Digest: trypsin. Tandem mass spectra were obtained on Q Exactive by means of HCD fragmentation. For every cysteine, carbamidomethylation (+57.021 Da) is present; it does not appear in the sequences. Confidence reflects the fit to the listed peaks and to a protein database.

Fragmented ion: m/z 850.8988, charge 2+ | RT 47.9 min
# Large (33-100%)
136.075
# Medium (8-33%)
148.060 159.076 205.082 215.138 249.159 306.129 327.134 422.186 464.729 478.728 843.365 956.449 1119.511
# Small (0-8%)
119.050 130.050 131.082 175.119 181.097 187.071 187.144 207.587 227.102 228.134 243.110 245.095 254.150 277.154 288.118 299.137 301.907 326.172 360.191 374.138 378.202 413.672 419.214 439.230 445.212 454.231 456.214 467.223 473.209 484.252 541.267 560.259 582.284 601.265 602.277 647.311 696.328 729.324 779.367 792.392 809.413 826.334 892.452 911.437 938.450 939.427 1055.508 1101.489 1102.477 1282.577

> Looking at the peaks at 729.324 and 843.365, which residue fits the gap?
The gap amounts to 114.041; the matching residue is asparagine (N) at residue mass 114.043.

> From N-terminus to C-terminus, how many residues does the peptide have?
It contains 14 residues.

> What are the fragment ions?
148.060: y1 +E; 205.082: y2 +G; 306.129: y3 +T; 419.214: y4 +I; 245.095: b2 +M[+15.9949]P; 374.138: b3 +E; 473.209: b4 +V; 601.265: b5 +Q; 729.324: b6 +Q; 843.365: b7 +N; 956.449: b8 +I; 1119.511: b9 +Y; 1282.577: b10 +Y; 130.050: y1-H2O; 187.071: y2-H2O; 288.118: y3-H2O; 181.097: b2-CH4SO; 779.367: b7-CH4SO; 826.334: b7-NH3; 892.452: b8-CH4SO; 939.427: b8-NH3; 1055.508: b9-CH4SO; 1102.477: b9-NH3; 445.212: a4; 131.082: int. TG-CO; 159.076: int. TG; 187.144: int. IT-CO; 215.138: int. IT; 227.102: int. PE; 228.134: int. VQ; 243.110: int. QN; 249.159: int. IY-CO; 277.154: int. IY; 299.137: int. YY-CO; 326.172: int. PEV; 327.134: int. YY; 360.191: int. YIT-H2O; 378.202: int. YIT; 454.231: int. PEVQ; 484.252: int. QQNI; 541.267: int. YYIT; 582.284: int. PEVQQ; 696.328: int. PEVQQN; 136.075: immonium Y

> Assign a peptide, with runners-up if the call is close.
M[+15.9949]PEVQQNIYYITGE 98%

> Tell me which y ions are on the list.
y1, y2, y3 and y4.

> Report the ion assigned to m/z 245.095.
Assignment for m/z 245.095: b2, i.e. the first 2 residues (MP), charge 1+.